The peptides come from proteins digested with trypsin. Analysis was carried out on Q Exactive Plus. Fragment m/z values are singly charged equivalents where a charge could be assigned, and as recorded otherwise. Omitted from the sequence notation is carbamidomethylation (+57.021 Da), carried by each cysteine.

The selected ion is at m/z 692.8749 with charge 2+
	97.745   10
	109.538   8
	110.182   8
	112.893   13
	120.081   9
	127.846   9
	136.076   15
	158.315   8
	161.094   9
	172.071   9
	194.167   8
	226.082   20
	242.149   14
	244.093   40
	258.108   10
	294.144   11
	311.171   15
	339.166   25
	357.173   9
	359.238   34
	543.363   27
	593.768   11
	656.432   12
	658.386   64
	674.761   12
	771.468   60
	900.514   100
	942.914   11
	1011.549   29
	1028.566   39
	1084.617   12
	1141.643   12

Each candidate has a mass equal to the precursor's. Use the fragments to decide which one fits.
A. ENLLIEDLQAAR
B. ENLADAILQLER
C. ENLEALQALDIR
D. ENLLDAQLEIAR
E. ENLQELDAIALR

It's E: ENLQELDAIALR. Matches among the b and y ions: 4 for A, 6 for B, 4 for C, 5 for D and 9 for E.

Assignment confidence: 99%
Explained peaks:
y8	900.514
y6	658.386
y7	771.468
b2	244.093
y9	1028.566
y3	359.238
y9-NH3	1011.549
y5	543.363
b3-H2O	339.166
b2-H2O	226.082
internal-LQ	242.149
y10	1141.643
internal-QE	258.108
b3	357.173